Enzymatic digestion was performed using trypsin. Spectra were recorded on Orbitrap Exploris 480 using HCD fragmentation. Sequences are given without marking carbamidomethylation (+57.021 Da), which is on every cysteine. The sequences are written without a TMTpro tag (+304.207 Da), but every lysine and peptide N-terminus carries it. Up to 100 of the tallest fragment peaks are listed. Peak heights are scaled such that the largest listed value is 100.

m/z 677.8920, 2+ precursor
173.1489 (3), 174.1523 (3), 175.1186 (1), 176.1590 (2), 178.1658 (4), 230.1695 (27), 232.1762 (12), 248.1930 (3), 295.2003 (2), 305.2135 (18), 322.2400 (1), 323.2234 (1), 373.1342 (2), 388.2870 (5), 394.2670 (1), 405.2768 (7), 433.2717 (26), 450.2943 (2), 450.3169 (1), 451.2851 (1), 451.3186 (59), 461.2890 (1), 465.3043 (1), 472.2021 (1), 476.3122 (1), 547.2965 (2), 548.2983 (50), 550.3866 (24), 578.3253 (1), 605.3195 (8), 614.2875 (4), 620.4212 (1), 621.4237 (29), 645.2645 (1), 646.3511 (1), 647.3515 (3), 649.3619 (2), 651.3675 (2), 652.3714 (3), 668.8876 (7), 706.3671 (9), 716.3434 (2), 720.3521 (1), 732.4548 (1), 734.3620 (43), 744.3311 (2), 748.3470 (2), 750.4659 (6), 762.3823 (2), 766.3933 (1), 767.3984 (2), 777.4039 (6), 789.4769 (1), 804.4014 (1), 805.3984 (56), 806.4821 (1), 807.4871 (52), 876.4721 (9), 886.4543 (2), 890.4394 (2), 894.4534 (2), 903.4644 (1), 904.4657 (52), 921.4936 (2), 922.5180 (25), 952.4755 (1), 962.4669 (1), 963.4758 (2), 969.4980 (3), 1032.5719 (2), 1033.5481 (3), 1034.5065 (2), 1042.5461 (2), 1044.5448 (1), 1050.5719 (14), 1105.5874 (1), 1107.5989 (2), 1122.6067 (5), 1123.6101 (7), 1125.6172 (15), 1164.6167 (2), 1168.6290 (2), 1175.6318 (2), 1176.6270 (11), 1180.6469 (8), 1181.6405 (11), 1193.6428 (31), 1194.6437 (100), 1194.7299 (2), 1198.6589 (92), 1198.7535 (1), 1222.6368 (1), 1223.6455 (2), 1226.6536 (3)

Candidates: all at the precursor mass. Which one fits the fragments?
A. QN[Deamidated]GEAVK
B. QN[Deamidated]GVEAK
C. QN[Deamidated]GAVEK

The answer is A.

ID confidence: firm
Explained peaks: 305.2135 = tag ion | 373.1342 = internal N[Deamidated]GEA | 405.2768 = a(1) | 433.2717 = b(1) | 451.3186 = y(1) | 548.2983 = b(2) | 550.3866 = y(2) | 605.3195 = b(3) | 621.4237 = y(3) | 668.8876 = p-H2O^2 | 706.3671 = a(4) | 732.4548 = y(4)-H2O | 734.3620 = b(4) | 750.4659 = y(4) | 777.4039 = a(5) | 789.4769 = y(5)-H2O | 805.3984 = b(5) | 807.4871 = y(5) | 876.4721 = a(6) | 886.4543 = b(6)-H2O | 904.4657 = b(6) | 922.5180 = y(6)